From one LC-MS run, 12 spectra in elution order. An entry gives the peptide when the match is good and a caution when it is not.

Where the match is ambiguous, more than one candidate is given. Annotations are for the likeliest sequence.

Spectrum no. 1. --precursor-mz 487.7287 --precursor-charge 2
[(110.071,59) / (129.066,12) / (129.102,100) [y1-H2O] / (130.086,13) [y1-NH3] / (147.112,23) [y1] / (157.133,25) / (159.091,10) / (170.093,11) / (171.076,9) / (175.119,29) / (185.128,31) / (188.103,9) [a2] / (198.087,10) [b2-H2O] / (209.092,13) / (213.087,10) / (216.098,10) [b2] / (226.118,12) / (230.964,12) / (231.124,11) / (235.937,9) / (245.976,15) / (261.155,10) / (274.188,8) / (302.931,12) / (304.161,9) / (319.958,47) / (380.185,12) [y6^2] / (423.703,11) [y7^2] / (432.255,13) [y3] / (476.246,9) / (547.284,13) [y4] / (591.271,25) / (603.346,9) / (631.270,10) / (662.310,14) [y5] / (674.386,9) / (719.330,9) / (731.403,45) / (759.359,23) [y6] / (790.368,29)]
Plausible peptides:
* QSPDDERK [almost certain, 99%]
Calculated mass: 973.4465 Da
Intensity explained: 34%
Source protein: Glycinin G4 (GY4, P02858)
Species: Glycine max

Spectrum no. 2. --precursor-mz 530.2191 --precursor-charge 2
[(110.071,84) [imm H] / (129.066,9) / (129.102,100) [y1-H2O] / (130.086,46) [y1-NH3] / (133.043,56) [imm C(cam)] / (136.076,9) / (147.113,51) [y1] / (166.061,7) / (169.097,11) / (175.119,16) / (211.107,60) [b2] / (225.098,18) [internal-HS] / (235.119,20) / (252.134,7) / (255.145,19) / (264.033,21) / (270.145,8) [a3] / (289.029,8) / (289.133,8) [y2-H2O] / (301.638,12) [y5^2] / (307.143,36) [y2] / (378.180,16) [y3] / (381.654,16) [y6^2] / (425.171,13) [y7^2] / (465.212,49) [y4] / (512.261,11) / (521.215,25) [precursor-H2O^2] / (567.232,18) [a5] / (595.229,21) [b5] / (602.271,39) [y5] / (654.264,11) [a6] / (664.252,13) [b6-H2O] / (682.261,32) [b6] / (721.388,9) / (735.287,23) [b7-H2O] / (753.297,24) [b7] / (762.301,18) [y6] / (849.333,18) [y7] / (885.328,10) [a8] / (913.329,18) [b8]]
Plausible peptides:
* LN(-nh3)SC(cam)HSAC(cam)K [more likely than not, 75%]

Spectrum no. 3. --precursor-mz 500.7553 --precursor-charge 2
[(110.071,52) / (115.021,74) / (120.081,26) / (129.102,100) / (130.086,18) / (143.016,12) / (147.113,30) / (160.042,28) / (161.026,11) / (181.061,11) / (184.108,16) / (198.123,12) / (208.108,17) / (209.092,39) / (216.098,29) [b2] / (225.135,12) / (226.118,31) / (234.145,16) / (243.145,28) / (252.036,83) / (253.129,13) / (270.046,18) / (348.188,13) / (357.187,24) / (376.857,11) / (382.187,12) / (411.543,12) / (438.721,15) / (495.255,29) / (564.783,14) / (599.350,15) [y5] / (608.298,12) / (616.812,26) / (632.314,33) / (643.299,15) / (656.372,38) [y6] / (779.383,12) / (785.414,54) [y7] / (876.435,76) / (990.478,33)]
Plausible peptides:
* SQEGPVVER [more likely than not, 70%]

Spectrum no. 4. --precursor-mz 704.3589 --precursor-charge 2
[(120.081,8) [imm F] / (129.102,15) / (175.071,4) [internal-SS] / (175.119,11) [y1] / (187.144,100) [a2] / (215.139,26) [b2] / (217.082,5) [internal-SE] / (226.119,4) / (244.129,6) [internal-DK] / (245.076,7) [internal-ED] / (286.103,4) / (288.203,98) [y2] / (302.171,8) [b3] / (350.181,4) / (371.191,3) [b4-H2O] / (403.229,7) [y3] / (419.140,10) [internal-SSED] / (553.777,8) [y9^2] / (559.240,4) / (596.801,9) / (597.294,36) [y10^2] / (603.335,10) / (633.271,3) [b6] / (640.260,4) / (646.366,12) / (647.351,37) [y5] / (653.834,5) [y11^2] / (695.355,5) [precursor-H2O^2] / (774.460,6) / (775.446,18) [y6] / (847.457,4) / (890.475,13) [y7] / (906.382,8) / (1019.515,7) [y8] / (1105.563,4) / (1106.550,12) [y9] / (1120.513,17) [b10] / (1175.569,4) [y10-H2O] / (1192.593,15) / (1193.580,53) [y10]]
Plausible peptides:
* TISSEDKPFN(deam)LR [almost certain, 99%]
Calculated mass: 1406.7042 Da
Intensity explained: 84%

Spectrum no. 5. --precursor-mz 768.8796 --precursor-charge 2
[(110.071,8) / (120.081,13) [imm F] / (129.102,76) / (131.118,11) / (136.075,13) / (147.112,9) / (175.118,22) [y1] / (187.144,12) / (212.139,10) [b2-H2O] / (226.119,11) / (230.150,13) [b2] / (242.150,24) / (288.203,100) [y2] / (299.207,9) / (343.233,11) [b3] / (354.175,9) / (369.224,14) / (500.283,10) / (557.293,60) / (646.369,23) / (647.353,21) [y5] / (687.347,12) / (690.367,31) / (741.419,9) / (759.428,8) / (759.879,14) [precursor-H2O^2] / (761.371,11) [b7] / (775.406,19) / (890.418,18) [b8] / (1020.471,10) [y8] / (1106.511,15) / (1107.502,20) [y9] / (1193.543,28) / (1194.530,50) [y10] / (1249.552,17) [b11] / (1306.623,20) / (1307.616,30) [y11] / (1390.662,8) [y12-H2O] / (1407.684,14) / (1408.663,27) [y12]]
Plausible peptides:
* KTISSEDEPFN(deam)LR [almost certain, 99%]
Calculated mass: 1535.7468 Da
Intensity explained: 47%

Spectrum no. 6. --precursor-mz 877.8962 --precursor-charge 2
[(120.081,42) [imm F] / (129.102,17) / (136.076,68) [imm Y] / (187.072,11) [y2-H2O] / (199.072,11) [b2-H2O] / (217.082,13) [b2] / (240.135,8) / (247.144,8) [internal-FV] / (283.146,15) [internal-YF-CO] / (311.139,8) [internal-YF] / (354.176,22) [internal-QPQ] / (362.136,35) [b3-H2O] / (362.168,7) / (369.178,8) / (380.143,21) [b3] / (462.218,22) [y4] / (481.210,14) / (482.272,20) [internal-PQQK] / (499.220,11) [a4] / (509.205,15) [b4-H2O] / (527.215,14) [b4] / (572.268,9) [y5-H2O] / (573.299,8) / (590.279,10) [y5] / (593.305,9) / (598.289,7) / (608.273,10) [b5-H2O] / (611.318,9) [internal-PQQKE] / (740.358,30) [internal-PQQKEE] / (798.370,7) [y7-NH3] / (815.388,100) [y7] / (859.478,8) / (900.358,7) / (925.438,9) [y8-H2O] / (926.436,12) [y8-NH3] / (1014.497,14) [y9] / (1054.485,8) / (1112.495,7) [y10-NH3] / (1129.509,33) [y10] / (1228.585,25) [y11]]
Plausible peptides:
* ESYFVDAQPQQKEEG [almost certain, 99%]
Calculated mass: 1753.7795 Da
Intensity explained: 86%

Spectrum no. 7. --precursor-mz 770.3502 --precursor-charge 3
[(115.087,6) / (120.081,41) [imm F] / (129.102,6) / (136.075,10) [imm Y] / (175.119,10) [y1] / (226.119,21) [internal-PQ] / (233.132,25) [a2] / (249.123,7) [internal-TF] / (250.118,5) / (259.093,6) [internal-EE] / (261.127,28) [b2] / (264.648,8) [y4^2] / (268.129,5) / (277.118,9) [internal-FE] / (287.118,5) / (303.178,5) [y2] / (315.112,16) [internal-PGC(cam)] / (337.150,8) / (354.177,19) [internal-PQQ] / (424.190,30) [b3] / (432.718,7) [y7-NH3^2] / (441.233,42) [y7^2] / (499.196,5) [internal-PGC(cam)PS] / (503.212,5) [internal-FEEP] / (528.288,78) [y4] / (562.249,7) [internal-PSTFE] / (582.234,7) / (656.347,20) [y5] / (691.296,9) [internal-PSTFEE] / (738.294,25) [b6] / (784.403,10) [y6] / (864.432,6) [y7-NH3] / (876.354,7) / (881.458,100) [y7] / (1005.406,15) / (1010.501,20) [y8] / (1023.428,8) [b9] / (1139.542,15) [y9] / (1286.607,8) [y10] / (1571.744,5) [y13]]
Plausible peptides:
* M(ox)IYPGC(cam)PSTFEEPQQPQQR [almost certain, 99%]
Calculated mass: 2308.0253 Da
Intensity explained: 91%
Source protein: Glycinin G1 (GY1, P04776)
Species: Glycine max

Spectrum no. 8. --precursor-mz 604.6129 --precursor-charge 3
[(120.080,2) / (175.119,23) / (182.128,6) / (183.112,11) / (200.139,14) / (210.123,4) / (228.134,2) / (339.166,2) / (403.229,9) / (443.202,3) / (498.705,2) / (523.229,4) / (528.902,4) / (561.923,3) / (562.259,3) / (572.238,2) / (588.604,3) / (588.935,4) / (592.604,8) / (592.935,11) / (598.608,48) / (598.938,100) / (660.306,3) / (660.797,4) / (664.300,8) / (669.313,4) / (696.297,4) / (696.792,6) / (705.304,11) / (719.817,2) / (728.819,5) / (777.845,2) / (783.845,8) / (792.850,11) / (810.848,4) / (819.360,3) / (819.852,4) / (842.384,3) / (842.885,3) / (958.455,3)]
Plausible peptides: unassigned

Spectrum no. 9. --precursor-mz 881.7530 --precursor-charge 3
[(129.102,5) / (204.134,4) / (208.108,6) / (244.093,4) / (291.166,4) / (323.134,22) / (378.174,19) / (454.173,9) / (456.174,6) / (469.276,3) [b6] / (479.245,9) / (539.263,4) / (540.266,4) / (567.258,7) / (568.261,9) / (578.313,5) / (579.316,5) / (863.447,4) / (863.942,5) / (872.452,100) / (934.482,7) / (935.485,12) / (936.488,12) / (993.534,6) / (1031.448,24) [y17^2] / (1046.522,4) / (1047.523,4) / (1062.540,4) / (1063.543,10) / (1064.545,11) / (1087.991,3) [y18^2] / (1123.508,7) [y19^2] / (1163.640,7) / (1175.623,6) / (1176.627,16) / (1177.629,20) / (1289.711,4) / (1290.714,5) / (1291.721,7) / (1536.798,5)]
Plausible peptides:
* GALGVAIPGC(cam)PETFEEPQEQSN(deam)RR [less likely, 25%]
* GALGVAIPGC(cam)PETFEEPQ(deam)EQSNRR [less likely, 15%]
* GALGVAIPGC(cam)PETFEEPQEQ(deam)SNRR [less likely, 15%]
The doubt is over which residue is modified.

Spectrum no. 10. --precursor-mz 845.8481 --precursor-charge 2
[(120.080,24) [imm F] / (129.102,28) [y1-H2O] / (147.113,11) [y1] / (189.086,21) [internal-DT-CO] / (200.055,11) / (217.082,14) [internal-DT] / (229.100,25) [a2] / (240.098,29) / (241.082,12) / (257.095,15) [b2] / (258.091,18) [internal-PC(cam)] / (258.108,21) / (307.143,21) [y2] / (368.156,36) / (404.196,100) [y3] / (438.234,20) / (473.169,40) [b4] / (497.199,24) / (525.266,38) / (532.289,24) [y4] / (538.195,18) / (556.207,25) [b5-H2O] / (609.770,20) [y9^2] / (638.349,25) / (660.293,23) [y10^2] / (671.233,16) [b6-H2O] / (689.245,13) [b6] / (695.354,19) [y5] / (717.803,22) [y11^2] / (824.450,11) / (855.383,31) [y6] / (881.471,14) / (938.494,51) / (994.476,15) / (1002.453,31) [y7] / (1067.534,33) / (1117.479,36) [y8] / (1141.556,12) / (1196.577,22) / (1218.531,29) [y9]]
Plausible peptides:
* C(pyrocam)LDTTDFC(cam)YKPC(cam)K [more likely than not, 75%]

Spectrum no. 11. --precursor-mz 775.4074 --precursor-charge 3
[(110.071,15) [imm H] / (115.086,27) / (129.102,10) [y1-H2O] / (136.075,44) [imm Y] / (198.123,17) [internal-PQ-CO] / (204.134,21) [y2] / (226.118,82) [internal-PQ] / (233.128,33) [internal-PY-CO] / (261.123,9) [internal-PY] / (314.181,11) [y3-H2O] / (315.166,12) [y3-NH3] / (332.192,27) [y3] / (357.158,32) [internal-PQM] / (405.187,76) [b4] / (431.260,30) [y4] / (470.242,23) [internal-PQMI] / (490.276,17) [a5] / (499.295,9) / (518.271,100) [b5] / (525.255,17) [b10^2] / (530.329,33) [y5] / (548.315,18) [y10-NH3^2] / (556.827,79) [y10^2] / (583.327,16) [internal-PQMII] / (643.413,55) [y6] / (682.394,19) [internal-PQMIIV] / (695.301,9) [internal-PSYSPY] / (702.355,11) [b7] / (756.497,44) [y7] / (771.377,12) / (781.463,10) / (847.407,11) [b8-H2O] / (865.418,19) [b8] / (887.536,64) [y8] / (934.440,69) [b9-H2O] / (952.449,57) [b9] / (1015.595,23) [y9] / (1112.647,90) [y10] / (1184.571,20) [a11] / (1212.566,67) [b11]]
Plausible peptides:
* N(-nh3)GLHLPSYSPYPQMIIVVQGK [more likely than not, 70%]

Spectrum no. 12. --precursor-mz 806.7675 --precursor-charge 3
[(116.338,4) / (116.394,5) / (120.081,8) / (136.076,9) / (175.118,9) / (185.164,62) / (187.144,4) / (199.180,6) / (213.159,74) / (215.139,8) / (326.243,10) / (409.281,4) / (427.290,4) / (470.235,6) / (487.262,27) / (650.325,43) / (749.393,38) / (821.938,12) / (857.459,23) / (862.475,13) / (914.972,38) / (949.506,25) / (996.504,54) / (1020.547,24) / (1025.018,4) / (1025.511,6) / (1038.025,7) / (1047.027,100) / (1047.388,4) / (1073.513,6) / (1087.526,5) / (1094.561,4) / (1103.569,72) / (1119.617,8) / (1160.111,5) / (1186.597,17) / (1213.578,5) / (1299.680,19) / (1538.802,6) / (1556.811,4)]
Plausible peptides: not identified

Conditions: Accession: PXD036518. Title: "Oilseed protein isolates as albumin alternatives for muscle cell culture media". Digestion was done with trypsin. The instrument in this experiment was Orbitrap Exploris 480; ions were fragmented by HCD.